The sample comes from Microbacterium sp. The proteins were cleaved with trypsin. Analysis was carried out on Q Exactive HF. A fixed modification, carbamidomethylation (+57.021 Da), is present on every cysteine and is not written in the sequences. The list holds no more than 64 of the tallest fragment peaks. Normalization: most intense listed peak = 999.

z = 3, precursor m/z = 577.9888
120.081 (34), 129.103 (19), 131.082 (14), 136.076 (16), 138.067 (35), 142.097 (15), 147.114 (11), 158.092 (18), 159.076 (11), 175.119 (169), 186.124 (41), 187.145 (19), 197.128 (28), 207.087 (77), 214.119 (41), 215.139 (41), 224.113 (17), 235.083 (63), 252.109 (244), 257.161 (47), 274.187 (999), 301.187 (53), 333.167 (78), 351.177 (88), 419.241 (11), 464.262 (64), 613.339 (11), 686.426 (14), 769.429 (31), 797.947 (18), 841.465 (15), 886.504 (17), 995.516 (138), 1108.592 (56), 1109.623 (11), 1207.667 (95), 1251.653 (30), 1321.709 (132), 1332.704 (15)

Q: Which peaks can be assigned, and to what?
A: 158.092 (y1-17), 175.119 (y1), 186.124 (int NV-28), 214.119 (int NV), 224.113 (a2), 235.083 (b2-17), 252.109 (b2), 257.161 (y2-17), 274.187 (y2), 333.167 (b3-18), 351.177 (b3), 464.262 (b4), 686.426 (y6), 797.947 (y14^2), 886.504 (y8), 1251.653 (y11-17)

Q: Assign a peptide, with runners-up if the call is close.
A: HNVIPERAEALIDVR
Match confidence: very high

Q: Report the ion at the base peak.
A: The signal at m/z 274.187 corresponds to y2, namely the last 2 residues (VR), charge 1+.

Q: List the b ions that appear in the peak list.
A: b2, b3 and b4.

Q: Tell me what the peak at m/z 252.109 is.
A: Assignment for m/z 252.109: b2, i.e. the first 2 residues (HN), charge 1+.

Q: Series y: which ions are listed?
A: y1, y2, y6, y8 and y14.